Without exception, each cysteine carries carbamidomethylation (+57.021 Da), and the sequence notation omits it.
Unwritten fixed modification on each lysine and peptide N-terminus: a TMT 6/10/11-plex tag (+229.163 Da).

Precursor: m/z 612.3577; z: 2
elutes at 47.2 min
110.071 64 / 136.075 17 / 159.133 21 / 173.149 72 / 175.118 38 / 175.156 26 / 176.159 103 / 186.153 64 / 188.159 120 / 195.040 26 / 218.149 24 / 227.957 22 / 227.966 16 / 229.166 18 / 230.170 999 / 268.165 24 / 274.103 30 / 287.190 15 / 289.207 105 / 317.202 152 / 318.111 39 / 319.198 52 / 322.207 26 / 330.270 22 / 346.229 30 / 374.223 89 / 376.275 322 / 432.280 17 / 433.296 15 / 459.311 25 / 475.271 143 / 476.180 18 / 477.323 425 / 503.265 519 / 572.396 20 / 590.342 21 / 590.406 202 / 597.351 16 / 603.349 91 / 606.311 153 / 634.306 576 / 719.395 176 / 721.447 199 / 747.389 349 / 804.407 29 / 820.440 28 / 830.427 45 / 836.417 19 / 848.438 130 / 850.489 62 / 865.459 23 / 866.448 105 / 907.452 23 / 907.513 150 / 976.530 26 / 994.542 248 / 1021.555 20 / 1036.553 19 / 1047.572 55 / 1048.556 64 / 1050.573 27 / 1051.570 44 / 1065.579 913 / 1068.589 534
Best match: SGEMITK - 99%
Mods: only the fixed ones
Formula: C47[13C]8H96N10[15N]2O16S
Precursor error: +0.9 ppm
Explained intensity: 62%
Backbone bonds with an ion: 6 of 6
Neutral mass: 1222.701 Da
Residues the ladder does not order: none
Fragment annotation:
- 376.275: y1
- 477.323: y2
- 590.406: y3
- 721.447: y4
- 850.489: y5
- 907.513: y6
- 317.202: b1
- 374.223: b2
- 503.265: b3
- 634.306: b4
- 747.389: b5
- 848.438: b6
- 459.311: y2-H2O
- 572.396: y3-H2O
- 830.427: b6-H2O
- 289.207: a1
- 346.229: a2
- 475.271: a3
- 606.311: a4
- 719.395: a5
- 820.440: a6
- 603.349: parent-H2O(2+)
- 318.111: internal-GEM
- 230.170: intact tag

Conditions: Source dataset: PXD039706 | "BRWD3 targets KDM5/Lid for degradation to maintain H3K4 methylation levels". The material is from Drosophila melanogaster. Sample conditions: material: embryos; time: 18-24 h after egg laying; extract: anti-HA immunoprecipitation; mixed conditions: BRWD3-HA IP and Oregon-R control IP, 3 replicates each. The proteins had been digested by trypsin. Spectra were acquired by HCD fragmentation; the instrument was Orbitrap Fusion.